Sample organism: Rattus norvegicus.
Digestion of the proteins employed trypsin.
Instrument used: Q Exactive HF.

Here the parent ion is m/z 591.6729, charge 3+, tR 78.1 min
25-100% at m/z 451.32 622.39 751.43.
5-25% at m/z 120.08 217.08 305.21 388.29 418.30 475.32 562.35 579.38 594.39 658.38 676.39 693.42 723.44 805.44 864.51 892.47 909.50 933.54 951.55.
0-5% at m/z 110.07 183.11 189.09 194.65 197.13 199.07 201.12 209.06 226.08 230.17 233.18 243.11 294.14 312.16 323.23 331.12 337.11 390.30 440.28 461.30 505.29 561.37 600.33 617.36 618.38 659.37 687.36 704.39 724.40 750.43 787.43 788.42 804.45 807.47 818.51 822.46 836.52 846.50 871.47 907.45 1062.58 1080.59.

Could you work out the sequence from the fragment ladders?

The precursor, m/z 591.6729 with charge state 3+, has neutral mass 1771.997 Da.

y-ion ladder, read starting at the C-terminus, from H2O plus a proton (19.018):
y1 451.32: +432.30 = K(+304.21)
y2 579.38: +128.06 = Q
y3 693.42: +114.04 = N
y4 822.46: +129.04 = E
y5 909.50: +87.04 = S
Remaining mass between the last y ion and MH+: 863.50 = a gap, not read here

Here is the b series, read from the N-terminus and starting from a proton (1.007):
b1 418.30: +417.29 = L/I with the terminal +304.21
b2 475.32: +57.02 = G
b3 622.39: +147.07 = F
b4 751.43: +129.04 = E
b5 864.51: +113.08 = L/I
b6 951.55: +87.04 = S
b7 1080.59: +129.04 = E
From the final b ion to the full peptide (MH+, water subtracted): 674.40 = a gap, not read here

Peptide match (tmtpro)-IGFEISENQK(tmtpro); calc. mass 1771.997 Da. Note that the steps do not separate L from I.

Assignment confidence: 0.99
Peak labels:
ion	m/z
F immonium	120.08
int IS-H2O	183.11
int SE-CO	189.09
int SE-H2O	199.07
int IS	201.12
int SE	217.08
int NQ	243.11
cleaved tag	305.21
int SEN	331.12
a1	390.30
b1	418.30
y1	451.32
b2	475.32
y2-H2O	561.37
y2-NH3	562.35
y2	579.38
a3	594.39
b3	622.39
y3-NH3	676.39
y3	693.42
a4	723.44
b4	751.43
y4-H2O	804.45
y4-NH3	805.44
y4	822.46
a5	836.52
b5-H2O	846.50
b5	864.51
y5-NH3	892.47
y5	909.50
b6-H2O	933.54
b6	951.55
b7-H2O	1062.58
b7	1080.59